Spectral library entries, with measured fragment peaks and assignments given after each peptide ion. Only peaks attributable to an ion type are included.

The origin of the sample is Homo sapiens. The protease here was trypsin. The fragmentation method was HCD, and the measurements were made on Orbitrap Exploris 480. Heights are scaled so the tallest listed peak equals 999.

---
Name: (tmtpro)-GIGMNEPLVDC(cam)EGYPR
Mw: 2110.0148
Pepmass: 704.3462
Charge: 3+
productMz: [112.0868,136.0756,158.0923,161.0741,175.1189,183.1491,189.0691,211.1440,215.1025,216.0977,226.0821,244.0927,246.0906,255.1451,272.1716,276.0648,290.0808,303.1121,305.2143,310.2121,347.1018,362.2357,418.2083,425.2395,435.2347,447.3247,462.1292,475.2259,475.3198,492.2564,532.3412,603.2867,621.2988,635.3868,663.3817,749.4290,777.4246,781.3295,878.4717,879.3300,889.4395,896.3561,906.4669,995.4247,1108.5096,1205.5614]
intensity: [37,75,48,52,191,561,43,341,45,52,176,140,57,289,363,62,43,35,107,40,81,281,40,75,60,133,60,100,401,325,999,33,108,186,587,83,459,504,140,30,87,543,495,477,222,403]
assignment: ["R-NH3 immonium","Y immonium","y1-NH3","internal-GM-CO","y1","internal-PL-CO","internal-GM","internal-PL","internal-VD","internal-NE-CO","internal-NE-H2O","internal-NE","internal-MN","y2-NH3","y2","internal-DC(cam)","internal-C(cam)E","internal-GMN","tag ion","internal-PLV","internal-C(cam)EG","b1","y3-NH3","internal-PLVD","y3","a2","internal-DC(cam)EG","y4-NH3","b2","y4","b3","y10^2","y5","a4","b4","a5","b5","y6","a6","y7-NH3","b6-NH3","y7","b6","y8","y9","y10"]
Assignment confidence: secure, 99%

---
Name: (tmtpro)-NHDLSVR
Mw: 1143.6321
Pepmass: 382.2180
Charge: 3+
productMz: [110.0713,112.0869,157.1084,158.0924,159.1128,175.1190,187.1078,201.1234,229.1184,253.0933,257.1609,269.6573,270.1485,274.1873,278.6618,298.1400,305.2145,316.1505,327.6618,336.1753,344.1930,361.2195,363.6985,391.2625,419.2574,456.2930,457.2758,474.3036,539.2885,571.3198,572.2995,589.3304,671.3442,726.3897]
intensity: [999,48,16,100,80,327,53,55,26,38,63,14,95,36,67,30,102,28,45,99,43,152,30,95,421,17,21,255,11,23,11,209,11,29]
assignment: ["H immonium","R-NH3 immonium","y1-H2O","y1-NH3","internal-SV-CO","y1","internal-SV","internal-LS","internal-DL","internal-HD","y2-NH3","b2-H2O^2","b2-NH3^2","y2","b2^2","internal-DLS-H2O","tag ion","internal-DLS","b3-NH3^2","b3^2","y3-NH3","y3","y6^2","a1","b1","y4-H2O","y4-NH3","y4","b2-NH3","y5-H2O","y5-NH3","y5","b3","y6"]
Assignment confidence: secure, 99%

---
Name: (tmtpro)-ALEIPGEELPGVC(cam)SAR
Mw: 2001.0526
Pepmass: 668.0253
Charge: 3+
productMz: [112.0870,155.0815,158.0924,159.0764,175.1189,187.0713,229.1293,241.0820,254.1499,259.0924,284.1241,305.2143,316.1139,333.1884,348.2567,373.6843,376.2516,413.1666,414.1789,461.3410,476.1923,489.3354,493.2190,526.2500,590.3833,592.2861,618.3781,649.3087,703.4677,728.3521,729.3344,731.4623,746.3615,859.4455,885.5350,988.4882,1014.5771,1117.5348,1143.6193,1174.5522,1271.6075]
intensity: [28,362,43,32,159,56,20,31,54,60,310,103,86,31,46,100,194,293,27,28,33,193,76,42,109,37,999,171,86,25,91,515,969,113,27,77,25,22,27,79,69]
assignment: ["R-NH3 immonium","internal-PG","y1-NH3","internal-SA","y1","internal-GE","y2-NH3","internal-EE-H2O","internal-PGV","internal-EE","internal-PGE","tag ion","internal-GEE","y3","a1","y7^2","b1","internal-PGEE","internal-PGVC(cam)","a2","y4-NH3","b2","y4","internal-PGEEL","a3","y5","b3","y6","a4","y7-H2O","y7-NH3","b4","y7","y8","b6","y9","b7","y10","b8","y11","y12"]
Assignment confidence: secure, 99%

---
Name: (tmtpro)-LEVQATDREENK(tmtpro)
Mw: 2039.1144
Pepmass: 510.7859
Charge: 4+
productMz: [112.0869,155.0816,172.1083,173.0919,200.1030,200.1394,228.1344,305.2146,390.3040,418.2985,451.3199,490.2784,519.3461,530.2210,547.3412,547.7919,565.3627,589.3098,598.3157,618.4151,624.8289,628.3987,633.8343,646.4095,688.8569,689.3500,694.4048,697.8631,729.8795,774.4655,823.4424]
intensity: [15,36,19,12,13,19,35,237,105,473,169,71,106,13,999,54,49,13,172,50,24,19,276,212,38,108,26,69,15,24,24]
assignment: ["R-NH3 immonium","internal-AT-H2O","internal-QA-CO","internal-AT","internal-QA","internal-VQ-CO","internal-VQ","tag ion","a1","b1","y1","y5^2","a2","internal-DREE","b2","y6^2","y2","y7-H2O^2","y7^2","a3","y8-H2O^2","b3-H2O","y8^2","b3","y9-H2O^2","y9-NH3^2","y3","y9^2","b10-NH3^2","b4","y4"]
Assignment confidence: secure, 99%

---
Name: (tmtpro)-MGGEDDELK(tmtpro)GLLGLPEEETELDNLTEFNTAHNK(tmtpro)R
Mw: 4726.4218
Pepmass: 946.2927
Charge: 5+
productMz: [110.0713,120.0807,175.1188,305.2142,356.1449,436.2548,485.1868,572.8278,646.3624,679.3423,710.8832,715.2789,761.4078,792.4141,794.3627,811.9211,817.9491,820.9254,858.5228,874.9705,877.4678,909.3919,923.9729,924.4713,932.4836,934.0091,962.5206,980.5183,989.0266,1019.0619,1038.4359,1045.0422,1053.5527,1104.0714,1144.6500,1291.7177,1337.6538,1346.1619]
intensity: [112,260,246,210,363,123,246,72,227,151,233,86,684,521,115,88,181,740,104,324,539,192,93,117,433,423,999,82,237,797,249,91,123,137,91,93,85,166]
assignment: ["H immonium","F immonium","y1","tag ion","internal-PEE","b1","internal-PEEE","y7^2","y8^2","b4","y9^2","internal-PEEETE","y10^2","b9^2","b5","b10-H2O^2","y11^2","b10^2","y4","y12^2","b11^2","b6","y13-NH3^2","y13-NH3^2 13C","y13^2","b12^2","b13^2","y14-NH3^2","y14^2","b14^2","b7","y15-NH3^2","y15^2","y16^2","y7","y8","y20-NH3^2","y20^2"]
Assignment confidence: secure, 99%